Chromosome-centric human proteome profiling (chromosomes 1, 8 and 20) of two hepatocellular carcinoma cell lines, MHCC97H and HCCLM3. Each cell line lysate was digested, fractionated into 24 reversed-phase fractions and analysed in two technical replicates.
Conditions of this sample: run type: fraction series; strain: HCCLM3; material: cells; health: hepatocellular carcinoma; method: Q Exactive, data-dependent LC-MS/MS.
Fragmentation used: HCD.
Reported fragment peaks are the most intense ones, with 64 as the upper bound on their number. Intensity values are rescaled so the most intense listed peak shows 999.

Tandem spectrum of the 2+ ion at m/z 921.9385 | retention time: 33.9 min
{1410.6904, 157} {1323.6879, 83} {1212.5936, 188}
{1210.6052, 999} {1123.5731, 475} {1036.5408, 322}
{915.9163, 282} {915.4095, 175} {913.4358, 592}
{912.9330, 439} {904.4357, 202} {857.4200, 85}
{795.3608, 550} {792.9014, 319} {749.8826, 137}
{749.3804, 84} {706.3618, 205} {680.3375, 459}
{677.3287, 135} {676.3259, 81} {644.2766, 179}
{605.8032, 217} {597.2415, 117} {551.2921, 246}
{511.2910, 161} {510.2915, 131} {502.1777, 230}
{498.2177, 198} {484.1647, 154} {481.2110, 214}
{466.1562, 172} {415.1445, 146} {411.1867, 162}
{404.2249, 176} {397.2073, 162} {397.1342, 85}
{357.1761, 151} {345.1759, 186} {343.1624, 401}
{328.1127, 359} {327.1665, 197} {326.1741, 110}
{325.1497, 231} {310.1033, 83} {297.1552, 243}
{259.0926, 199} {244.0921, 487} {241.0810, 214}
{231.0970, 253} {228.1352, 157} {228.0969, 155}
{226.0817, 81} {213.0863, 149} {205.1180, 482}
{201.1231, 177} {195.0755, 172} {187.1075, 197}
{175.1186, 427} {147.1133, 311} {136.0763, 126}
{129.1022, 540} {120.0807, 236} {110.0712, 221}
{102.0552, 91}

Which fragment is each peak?
y1 +R (175.1186) | y3 +TQ (404.2249) | y4 +F (551.2921) | y5 +E (680.3375) | y6 +D (795.3608) | y8 +LK (1036.5408) | y9 +S (1123.5731) | y10 +S (1210.6052) | y10++ (605.8032) | y11 +I (1323.6879) | y13++ +SS (749.3804) | y14++ +S (792.9014) | y15++ +E (857.4200) | b2 +EE (259.0926) | b2-H2O (241.0810) | b3-H2O (328.1127) | b4-H2O (415.1445) | b5-H2O (502.1777) | a1 (102.0552) | a2 (231.0970) | prec-H2O++ (912.9330) | internal SI (201.1231) | imm. F (120.0807) | y13++ M+1 (749.8826) | prec-H2O++ M+1 (913.4358)

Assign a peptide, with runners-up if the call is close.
{"EESSSISSLKDEFTQR": 0.99}

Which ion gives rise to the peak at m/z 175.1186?
m/z 175.1186, ion y1, the last residue (R), charge 1+.

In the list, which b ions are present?
b2.

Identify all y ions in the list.
y1, y3, y4, y5, y6, y8, y9, y10, y11, y13, y14 and y15.